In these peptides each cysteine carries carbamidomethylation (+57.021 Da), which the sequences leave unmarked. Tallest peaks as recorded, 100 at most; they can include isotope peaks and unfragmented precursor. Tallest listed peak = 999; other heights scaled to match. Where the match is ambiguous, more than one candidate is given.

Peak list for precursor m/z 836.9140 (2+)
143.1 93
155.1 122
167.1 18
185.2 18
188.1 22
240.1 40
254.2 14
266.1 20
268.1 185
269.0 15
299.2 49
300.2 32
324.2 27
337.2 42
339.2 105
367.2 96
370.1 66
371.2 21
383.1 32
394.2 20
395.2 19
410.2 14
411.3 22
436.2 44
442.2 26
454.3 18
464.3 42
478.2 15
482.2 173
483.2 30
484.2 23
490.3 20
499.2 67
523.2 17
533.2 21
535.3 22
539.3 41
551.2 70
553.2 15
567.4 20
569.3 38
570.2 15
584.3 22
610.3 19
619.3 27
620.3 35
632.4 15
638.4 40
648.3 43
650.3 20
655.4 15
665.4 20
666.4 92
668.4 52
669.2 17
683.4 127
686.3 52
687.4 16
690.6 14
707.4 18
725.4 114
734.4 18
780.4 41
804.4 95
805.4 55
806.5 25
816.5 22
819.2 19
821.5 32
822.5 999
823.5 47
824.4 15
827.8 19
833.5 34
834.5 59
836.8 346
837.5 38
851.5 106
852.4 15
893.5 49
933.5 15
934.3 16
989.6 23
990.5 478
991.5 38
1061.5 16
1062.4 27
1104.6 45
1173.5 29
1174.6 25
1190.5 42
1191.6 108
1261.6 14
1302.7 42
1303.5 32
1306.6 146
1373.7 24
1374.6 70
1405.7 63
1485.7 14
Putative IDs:
- PGLVDSNPAPPESQEK[Label:13C(6)15N(2)], probability 99%
Modified residues: a heavy SILAC label on K16; Precursor mass error: -3.6 ppm; Cleavages seen: 9 of 15; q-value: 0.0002; Taxon: Homo sapiens; Precursor neutral mass: 1671.813 Da; Stretches of unproven order: P1-L3, P11-E12, S13-K16
Marked peaks:
822.5 → y7
990.5 → y9
268.1 → b3
482.2 → b5
1306.6 → y12
683.4 → b7
155.1 → b2 or y1
725.4 → y6
1191.6 → y11
851.5 → b9
339.2 → a4
367.2 → b4
804.4 → y7-H2O
666.4 → b7-NH3
499.2 → y4
1405.7 → y13
834.5 → b9-NH3
893.5 → y8
1104.6 → y10
464.3 → b5-H2O
780.4 → b8
240.1 → a3
991.5 → y9 iso1
569.3 → b6
833.5 → b9-H2O
483.2 → b5 iso1
1173.5 → y11-H2O
266.1 → y2-H2O
394.2 → y3-H2O
570.2 → b6 iso1
852.4 → b9 iso1

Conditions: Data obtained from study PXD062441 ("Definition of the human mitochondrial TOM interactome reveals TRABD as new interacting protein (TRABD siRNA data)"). The biological material was derived from Homo sapiens. Sample details: strain: HEK293 Flp-In T-REx; material: whole cell lysate; medium: SILAC DMEM high glucose with 10% dialyzed FBS; time: 72 h after siRNA transfection; silac mix: TRABD siRNA versus non-targeting siRNA. Cleaved with trypsin. Acquired on Orbitrap Ascend with HCD. The fragment scans are low resolution (about ±0.5 m/z).